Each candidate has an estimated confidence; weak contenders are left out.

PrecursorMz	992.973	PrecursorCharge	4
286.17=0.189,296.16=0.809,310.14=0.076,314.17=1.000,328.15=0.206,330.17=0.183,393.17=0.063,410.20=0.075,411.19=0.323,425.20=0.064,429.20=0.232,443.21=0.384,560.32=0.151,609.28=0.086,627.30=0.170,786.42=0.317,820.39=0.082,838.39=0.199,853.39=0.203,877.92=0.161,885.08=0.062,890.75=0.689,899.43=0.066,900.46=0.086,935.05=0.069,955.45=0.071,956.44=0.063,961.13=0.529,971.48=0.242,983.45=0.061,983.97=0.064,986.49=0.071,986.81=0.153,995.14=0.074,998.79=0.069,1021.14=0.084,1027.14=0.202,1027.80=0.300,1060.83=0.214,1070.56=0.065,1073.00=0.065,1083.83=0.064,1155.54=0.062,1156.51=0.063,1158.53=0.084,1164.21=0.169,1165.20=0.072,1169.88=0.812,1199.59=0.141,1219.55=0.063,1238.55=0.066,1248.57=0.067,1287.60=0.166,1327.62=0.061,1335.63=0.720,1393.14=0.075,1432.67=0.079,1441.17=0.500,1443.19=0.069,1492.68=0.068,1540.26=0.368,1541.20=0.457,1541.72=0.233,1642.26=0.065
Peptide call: (ac)-KRGFQEVVTPNIFNSRLWMTSGHWQHYSENMF
Conf.: tentative, 60%
Other candidates: nothing close
Precursor neutral mass: 3967.863 Da
Identified fragments: y20+++ at 853.39, y22++ at 1393.14, y25++ at 1541.72, y21-NH3++ at 1327.62, y23-H2O++ at 1432.67, b9-NH3 at 1070.56

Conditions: Origin (species): Homo sapiens. Experimental condition: material: colon mucosal biopsy (sigmoid colon); clinical group: healthy; treatment: formalin-fixed paraffin-embedded; time: 30 min at room temperature before stabilization; method: label-free nanoLC-MS/MS, Q Exactive Plus, positive HCD. The peptide ions were fragmented by HCD.